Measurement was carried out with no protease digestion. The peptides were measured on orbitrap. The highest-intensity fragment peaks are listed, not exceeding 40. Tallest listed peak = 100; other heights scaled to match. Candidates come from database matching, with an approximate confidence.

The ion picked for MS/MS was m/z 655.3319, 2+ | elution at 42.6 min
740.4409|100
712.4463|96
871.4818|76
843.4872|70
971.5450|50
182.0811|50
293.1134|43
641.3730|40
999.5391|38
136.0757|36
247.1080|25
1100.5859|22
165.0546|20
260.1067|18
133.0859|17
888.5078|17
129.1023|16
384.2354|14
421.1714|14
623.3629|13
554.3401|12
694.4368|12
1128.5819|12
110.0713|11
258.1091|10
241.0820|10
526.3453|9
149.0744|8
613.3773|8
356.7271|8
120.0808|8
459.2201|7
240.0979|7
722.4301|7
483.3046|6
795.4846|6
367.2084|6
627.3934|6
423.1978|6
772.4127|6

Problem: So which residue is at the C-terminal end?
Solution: Y, tyrosine.

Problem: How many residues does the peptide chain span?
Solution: Peptide length = 11 residues.

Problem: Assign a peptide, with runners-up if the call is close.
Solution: VQRVASVMQEY - 0.99

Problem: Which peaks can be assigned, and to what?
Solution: 182.08 = y1, 384.24 = b3, 483.30 = b4, 554.34 = b5, 641.37 = b6, 740.44 = b7, 871.48 = b8, 999.54 = b9, 1128.58 = b10, 293.11 = y2-H2O, 421.17 = y3-H2O, 367.21 = b3-NH3, 623.36 = b6-H2O, 722.43 = b7-H2O, 526.35 = a5, 613.38 = a6, 712.45 = a7, 843.49 = a8, 971.55 = a9, 1100.59 = a10, 240.10 = internal QE-H2O, 258.11 = internal QE, 260.11 = internal MQ, 136.08 = imm Y